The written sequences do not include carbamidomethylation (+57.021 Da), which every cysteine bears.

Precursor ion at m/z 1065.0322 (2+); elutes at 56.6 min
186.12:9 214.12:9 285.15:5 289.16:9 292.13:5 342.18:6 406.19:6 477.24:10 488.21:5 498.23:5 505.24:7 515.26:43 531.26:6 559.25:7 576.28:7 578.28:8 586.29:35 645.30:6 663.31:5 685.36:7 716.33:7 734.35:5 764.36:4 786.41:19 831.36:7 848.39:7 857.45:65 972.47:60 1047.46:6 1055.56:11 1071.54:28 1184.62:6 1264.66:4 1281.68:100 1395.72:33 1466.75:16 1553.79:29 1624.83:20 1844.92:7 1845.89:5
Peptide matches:
1) NVAGYASANPIVN[+0.9840]ATVAPENR (very high, 99%)
PTMs: deamidation on N13; Molecular formula: C91H145N27O32; Matched intensity: 90%; Backbone bonds with an ion: 17 of 20; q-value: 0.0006; From protein: Immunogenic 23 kDa lipoprotein PG3 (PBR_1942, D8DWB4); Residues: 187-207
Assigned peaks:
  289.16 y(2)
  515.26 y(4)
  586.29 y(5)
  685.36 y(6)
  786.41 y(7)
  857.45 y(8)
  972.47 y(9)
  1071.54 y(10)
  1184.62 y(11)
  1281.68 y(12)
  1395.72 y(13)
  1466.75 y(14)
  1553.79 y(15)
  1624.83 y(16)
  1844.92 y(18)
  214.12 b(2)
  285.15 b(3)
  342.18 b(4)
  505.24 b(5)
  576.28 b(6)
  663.31 b(7)
  734.35 b(8)
  848.39 b(9)
  498.23 y(4)-NH3
  1264.66 y(12)-NH3
  559.25 b(6)-NH3
  645.30 b(7)-H2O
  716.33 b(8)-H2O
  831.36 b(9)-NH3
  186.12 a(2)
  292.13 AGY internal

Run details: Species sampled: Segatella baroniae B14. Sample details: strain: B14; material: cells; medium: M2-B. Enzyme used for proteolysis: trypsin. Instrument: Q Exactive HF; fragmentation: HCD.